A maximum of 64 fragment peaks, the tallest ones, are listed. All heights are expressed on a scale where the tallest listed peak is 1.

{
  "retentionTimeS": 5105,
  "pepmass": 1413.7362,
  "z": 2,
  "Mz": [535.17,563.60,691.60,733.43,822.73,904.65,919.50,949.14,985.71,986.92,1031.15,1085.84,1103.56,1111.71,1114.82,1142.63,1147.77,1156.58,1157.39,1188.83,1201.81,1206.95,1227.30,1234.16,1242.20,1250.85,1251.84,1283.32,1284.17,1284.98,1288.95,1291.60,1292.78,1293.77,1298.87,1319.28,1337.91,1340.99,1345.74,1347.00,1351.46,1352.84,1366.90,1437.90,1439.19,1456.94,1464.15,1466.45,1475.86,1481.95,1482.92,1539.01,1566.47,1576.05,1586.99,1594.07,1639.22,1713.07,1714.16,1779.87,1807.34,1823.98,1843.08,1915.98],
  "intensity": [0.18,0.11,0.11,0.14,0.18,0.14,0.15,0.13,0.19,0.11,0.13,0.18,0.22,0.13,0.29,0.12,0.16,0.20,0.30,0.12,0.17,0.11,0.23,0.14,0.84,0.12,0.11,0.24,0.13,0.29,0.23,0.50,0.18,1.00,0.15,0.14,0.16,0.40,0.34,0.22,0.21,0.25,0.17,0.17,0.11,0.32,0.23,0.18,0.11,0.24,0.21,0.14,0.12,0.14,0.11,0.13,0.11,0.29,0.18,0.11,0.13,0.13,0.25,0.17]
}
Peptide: LKPIAAEVYEHTEGSTTSYYAVAVVK 0.90
Modified residues: none; Formula: C129H200N30O41; Theoretical neutral mass: 2825.4487 Da; Matched intensity: 32%; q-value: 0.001; Measured neutral mass: 2825.458 Da; Residues whose order the peaks leave open: L1-V8, T16-V24
Fragment annotation: b8 at 822.73, b9 at 985.71, b10 at 1114.82, y11 at 1201.81, b11 at 1251.84, y12 at 1288.95, b24^2 at 1291.60, b25^2 at 1340.99, y13 at 1345.74, b12 at 1352.84, y14-H2O at 1456.94, b13 at 1481.95, b13+i at 1482.92, b14 at 1539.01, y15 at 1576.05, y16 at 1713.07, y16+i at 1714.16

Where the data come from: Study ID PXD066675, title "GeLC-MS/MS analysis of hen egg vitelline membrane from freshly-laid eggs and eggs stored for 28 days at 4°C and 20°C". The sample was obtained from Gallus gallus. Sample conditions: strain: Lohmann Tradition laying hens; material: egg vitelline membrane; time: 28 days storage; treatment: storage at 20 °C. Proteins were cut into peptides with trypsin. Measured on LTQ Orbitrap Velos. Fragment tolerance: 0.5 m/z.